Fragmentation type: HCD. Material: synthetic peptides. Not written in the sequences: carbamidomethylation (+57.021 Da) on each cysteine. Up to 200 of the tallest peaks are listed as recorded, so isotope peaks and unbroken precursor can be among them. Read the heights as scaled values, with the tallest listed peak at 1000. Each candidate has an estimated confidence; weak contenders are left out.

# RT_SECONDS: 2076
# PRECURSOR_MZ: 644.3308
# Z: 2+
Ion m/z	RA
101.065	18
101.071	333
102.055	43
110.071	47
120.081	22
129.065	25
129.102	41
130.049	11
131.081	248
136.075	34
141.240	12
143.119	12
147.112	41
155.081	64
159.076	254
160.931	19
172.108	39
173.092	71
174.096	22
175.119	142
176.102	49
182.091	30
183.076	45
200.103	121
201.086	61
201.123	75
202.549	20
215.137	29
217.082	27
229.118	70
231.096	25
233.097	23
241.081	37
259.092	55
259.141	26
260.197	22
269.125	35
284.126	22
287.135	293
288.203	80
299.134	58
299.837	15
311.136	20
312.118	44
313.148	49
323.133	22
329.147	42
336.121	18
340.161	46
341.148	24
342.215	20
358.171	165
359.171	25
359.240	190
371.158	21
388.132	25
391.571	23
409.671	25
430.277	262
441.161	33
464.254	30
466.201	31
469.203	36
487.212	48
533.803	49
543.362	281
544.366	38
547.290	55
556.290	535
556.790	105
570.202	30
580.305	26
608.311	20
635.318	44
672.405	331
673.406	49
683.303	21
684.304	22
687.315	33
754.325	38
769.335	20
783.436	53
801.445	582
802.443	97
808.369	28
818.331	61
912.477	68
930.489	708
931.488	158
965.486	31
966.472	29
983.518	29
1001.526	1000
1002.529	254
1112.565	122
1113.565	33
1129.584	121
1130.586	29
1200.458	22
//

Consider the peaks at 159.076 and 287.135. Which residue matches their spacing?
That is a gap of 128.059, so it matches glutamine (Q) (residue mass 128.059).

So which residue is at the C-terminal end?
Arginine, i.e. R.

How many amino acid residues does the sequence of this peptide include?
12 residues long.

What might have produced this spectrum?
SAQAEEELAALR
Confidence: 99%

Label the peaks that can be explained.
Q immonium (101.071), E immonium (102.055), a2 (131.081), b2 (159.076), AQ-28 internal (172.108), AE-28 internal (173.092), AE-28 internal 13C (174.096), y1 (175.119), AE-18 internal (183.076), AQ internal (200.103), AE internal (201.086), EE-28 internal (231.096), EE-18 internal (241.081), EE internal (259.092), a3 (259.141), b3-18 (269.125), b3 (287.135), y2 (288.203), QAE-18 internal (311.136), QAE internal (329.147), b4-18 (340.161), b4-17 (341.148), y3-17 (342.215), b4 (358.171), y3 (359.240), EEE internal (388.132), y4 (430.277), b5-18 (469.203), b5 (487.212), y5 (543.362), y5 13C (544.366), y10-18^2 (556.290), y10-18^2 13C (556.790), y6 (672.405), y6 13C (673.406), y7-18 (783.436), y7 (801.445), y7 13C (802.443), y8-18 (912.477), y8 (930.489), y8 13C (931.488), y9-18 (983.518), y9 (1001.526), y9 13C (1002.529), y10-17 (1112.565), y10-17 13C (1113.565), y10 (1129.584), y10 13C (1130.586)

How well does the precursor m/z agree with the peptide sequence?
Calculation gives m/z 644.3306, hence an error of +0.3 ppm.

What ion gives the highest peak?
That's y9 at m/z 1001.526, in other words the last 9 residues (AEEELAALR), charge 1+.